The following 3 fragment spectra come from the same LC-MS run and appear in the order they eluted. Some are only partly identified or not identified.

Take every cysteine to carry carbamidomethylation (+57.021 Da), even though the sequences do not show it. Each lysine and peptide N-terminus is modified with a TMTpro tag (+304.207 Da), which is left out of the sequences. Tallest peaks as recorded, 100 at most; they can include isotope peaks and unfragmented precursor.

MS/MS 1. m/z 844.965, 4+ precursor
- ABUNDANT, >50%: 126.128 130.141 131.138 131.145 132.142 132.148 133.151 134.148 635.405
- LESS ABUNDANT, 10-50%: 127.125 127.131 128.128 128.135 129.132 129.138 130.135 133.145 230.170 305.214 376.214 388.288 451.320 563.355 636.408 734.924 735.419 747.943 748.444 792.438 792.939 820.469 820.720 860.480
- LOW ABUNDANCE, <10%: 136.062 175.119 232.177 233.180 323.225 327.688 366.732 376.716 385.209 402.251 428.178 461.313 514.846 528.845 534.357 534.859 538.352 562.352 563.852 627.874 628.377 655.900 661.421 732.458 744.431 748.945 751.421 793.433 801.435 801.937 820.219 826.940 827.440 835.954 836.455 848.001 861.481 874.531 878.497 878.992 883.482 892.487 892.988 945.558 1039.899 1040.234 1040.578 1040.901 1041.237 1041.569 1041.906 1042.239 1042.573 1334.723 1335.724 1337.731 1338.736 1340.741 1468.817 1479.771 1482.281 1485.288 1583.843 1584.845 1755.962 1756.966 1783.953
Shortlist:
  RKYS[Phospho]EVDDSLPSGGEKPSK picked at isotope +1 [0.99]
Order not fixed by the main ion series: K2-Y3, S4-D8, S9-L10, P11-S12, G13-E15
Peak annotations: tag reporter at 126.128, tag reporter at 127.125, tag reporter at 127.131, tag reporter at 128.128, tag reporter at 128.135, tag reporter at 129.132, tag reporter at 129.138, tag reporter at 130.135, tag reporter at 130.141, tag reporter at 131.138, tag reporter at 131.145, tag reporter at 132.142, tag reporter at 132.148, tag reporter at 133.145, tag reporter at 133.151, tag reporter at 134.148, cleaved tag at 305.214, internal SLPS at 385.209, internal PSGGE at 428.178, y1 at 451.320, b1 at 461.313, b3^2+ at 528.845, y4^2+ at 534.357, y4^2+ M+1 at 534.859, y2 at 538.352, internal EK at 562.352, b4-H3PO4^2+ at 563.355, b4-H3PO4^2+ M+1 at 563.852, b5-H3PO4^2+ at 627.874, b5-H3PO4^2+ M+1 at 628.377, y3 at 635.405, y3 M+1 at 636.408, y7^2+ at 655.900, b7-H3PO4^2+ at 734.924, b7-H3PO4^2+ M+1 at 735.419, y9^2+ at 747.943, y9^2+ M+1 at 748.444, y9^2+ M+2 at 748.945, b8-H3PO4^2+ at 792.438, b8-H3PO4^2+ M+1 at 792.939, b8-H3PO4^2+ M+2 at 793.433, precursor-H3PO4^4+ at 820.219, precursor-H3PO4^4+ M+1 at 820.469, precursor-H3PO4^4+ M+2 at 820.720, b9-H3PO4^2+ at 835.954, b9-H3PO4^2+ M+1 at 836.455, y11^2+ at 848.001, internal PSGGEK at 860.480, internal PSGGEK M+1 at 861.481, b10-H3PO4^2+ at 892.487, b10-H3PO4^2+ M+1 at 892.988, b5-H2O at 1334.723, b5-H2O M+1 at 1335.724

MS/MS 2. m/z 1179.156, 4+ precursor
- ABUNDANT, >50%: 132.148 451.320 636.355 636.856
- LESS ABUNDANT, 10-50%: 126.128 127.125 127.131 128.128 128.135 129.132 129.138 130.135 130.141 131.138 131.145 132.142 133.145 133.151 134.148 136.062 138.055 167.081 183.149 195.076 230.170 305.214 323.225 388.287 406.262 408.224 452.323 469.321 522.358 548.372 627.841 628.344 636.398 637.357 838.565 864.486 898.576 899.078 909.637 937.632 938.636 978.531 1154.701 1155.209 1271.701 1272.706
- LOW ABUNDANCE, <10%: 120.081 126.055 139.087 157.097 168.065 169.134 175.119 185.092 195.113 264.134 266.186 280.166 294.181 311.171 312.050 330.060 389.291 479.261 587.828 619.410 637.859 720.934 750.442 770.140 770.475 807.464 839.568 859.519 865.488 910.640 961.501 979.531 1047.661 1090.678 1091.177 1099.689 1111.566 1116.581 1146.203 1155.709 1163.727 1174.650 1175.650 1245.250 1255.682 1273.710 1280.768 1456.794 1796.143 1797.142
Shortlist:
  TKVPEVTKPSLSQPTAAS[Phospho]PIGSSPSPPVNGGNNAK picked at isotope +2 [0.30]
  TKVPEVTKPSLSQPTAASPIGSS[Phospho]PSPPVNGGNNAK picked at isotope +2 [0.30]
  TKVPEVTKPSLSQPTAASPIGSSPS[Phospho]PPVNGGNNAK picked at isotope +2 [0.25]
  TKVPEVTKPSLSQPTAASPIGS[Phospho]SPSPPVNGGNNAK picked at isotope +2 [0.05]
Too few site-determining ions to place the modification firmly.
Peak annotations, assuming the first: tag reporter at 126.128, tag reporter at 127.125, tag reporter at 127.131, tag reporter at 128.128, tag reporter at 128.135, tag reporter at 129.132, tag reporter at 129.138, tag reporter at 130.135, tag reporter at 130.141, tag reporter at 131.138, tag reporter at 131.145, tag reporter at 132.142, tag reporter at 132.148, tag reporter at 133.145, tag reporter at 133.151, tag reporter at 134.148, internal PS-CO at 157.097, internal PS-H2O at 167.081, internal PS at 185.092, internal PP at 195.113, internal PPV at 294.181, cleaved tag at 305.214, internal PVN at 311.171, b1 at 406.262, internal PPVN at 408.224, y1 at 451.320, y1 M+1 at 452.323, b3^2+ at 469.321, y2 at 522.358, y9^2+ at 587.828, y10-NH3^2+ at 627.841, y10-NH3^2+ M+1 at 628.344, y10^2+ at 636.355, y3 at 636.398, y10^2+ M+1 at 636.856, y10^2+ M+2 at 637.357, y10^2+ M+3 at 637.859, y4 at 750.442, b13^3+ at 770.140, b13^3+ M+1 at 770.475, y5 at 807.464, b2 at 838.565, b2 M+1 at 839.568, internal PEVTK at 859.519, y6 at 864.486, y6 M+1 at 865.488, b8^2+ at 898.576, b8^2+ M+1 at 899.078, a3 at 909.637, a3 M+1 at 910.640, b3 at 937.632, b3 M+1 at 938.636, y7-NH3 at 961.501, y7 at 978.531, y7 M+1 at 979.531, b12^2+ at 1090.678, b12^2+ M+1 at 1091.177, b13-NH3^2+ at 1146.203, b13^2+ at 1154.701, b13^2+ M+1 at 1155.209, b13^2+ M+2 at 1155.709, b5 at 1163.727, y9 at 1174.650, y9 M+1 at 1175.650, b15-NH3^2+ at 1245.250, y10 at 1271.701, y10 M+1 at 1272.706, y10 M+2 at 1273.710, b16-NH3^2+ at 1280.768, b8 at 1796.143, b8 M+1 at 1797.142

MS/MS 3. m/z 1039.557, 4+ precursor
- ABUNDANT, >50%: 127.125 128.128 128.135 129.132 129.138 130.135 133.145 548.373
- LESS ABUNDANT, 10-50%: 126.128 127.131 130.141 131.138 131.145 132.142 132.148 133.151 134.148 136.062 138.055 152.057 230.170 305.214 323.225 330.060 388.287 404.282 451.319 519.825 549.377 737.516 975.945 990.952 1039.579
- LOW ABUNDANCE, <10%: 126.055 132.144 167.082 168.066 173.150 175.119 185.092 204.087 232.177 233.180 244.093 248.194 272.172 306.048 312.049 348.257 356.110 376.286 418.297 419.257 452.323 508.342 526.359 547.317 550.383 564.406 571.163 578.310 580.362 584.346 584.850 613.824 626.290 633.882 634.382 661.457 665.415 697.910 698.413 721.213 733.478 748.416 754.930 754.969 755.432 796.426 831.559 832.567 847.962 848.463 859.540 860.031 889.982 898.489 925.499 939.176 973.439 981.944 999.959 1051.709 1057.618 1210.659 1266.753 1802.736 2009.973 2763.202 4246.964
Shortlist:
  VSKDEVQNEGTAAESDS[Phospho]PLKEDGLLPK picked at isotope +2 [0.70]
  VSKDEVQNEGTAAES[Phospho]DSPLKEDGLLPK picked at isotope +2 [0.20]
  VSKDEVQNEGT[Phospho]AAESDSPLKEDGLLPK picked at isotope +2 [0.05]
Too few site-determining ions to place the modification firmly.
Peak annotations, assuming the first: tag reporter at 126.128, tag reporter at 127.125, tag reporter at 127.131, tag reporter at 128.128, tag reporter at 128.135, tag reporter at 129.132, tag reporter at 129.138, tag reporter at 130.135, tag reporter at 130.141, tag reporter at 131.138, tag reporter at 131.145, tag reporter at 132.142, tag reporter at 132.144, tag reporter at 132.148, tag reporter at 133.145, tag reporter at 133.151, tag reporter at 134.148, cleaved tag at 305.214, a1 at 376.286, b1 at 404.282, y1 at 451.319, y1 M+1 at 452.323, b4^2+ at 519.825, y2 at 548.373, y2 M+1 at 549.377, y2 M+2 at 550.383, b5^2+ at 584.346, b5^2+ M+1 at 584.850, b6^2+ at 633.882, b6^2+ M+1 at 634.382, y3 at 661.457, b7^2+ at 697.910, b7^2+ M+1 at 698.413, b8^2+ at 754.930, b8^2+ M+1 at 755.432, y5 at 831.559, y5 M+1 at 832.567, b10^2+ at 847.962, b10^2+ M+1 at 848.463, y10^2+ at 859.540, b11-NH3^2+ at 889.982, b11^2+ at 898.489, b12-NH3^2+ at 925.499, y7-H2O at 1057.618, b6 at 1266.753

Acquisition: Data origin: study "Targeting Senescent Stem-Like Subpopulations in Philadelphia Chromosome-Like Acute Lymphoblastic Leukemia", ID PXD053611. Organism: Mus musculus. Experimental condition: run type: fraction series; material: leukemia cells from xenograft; health: CRLF2-rearranged Ph-like B-cell acute lymphoblastic leukemia; treatment: ruxolitinib in vivo; extract: TiO2 phosphopeptide enrichment; mixed channels: ruxolitinib 0, 3, 7, 28, 56 days in two xenograft models; fraction: 2. Digestion protease: trypsin. Measured on Q Exactive HF (HCD).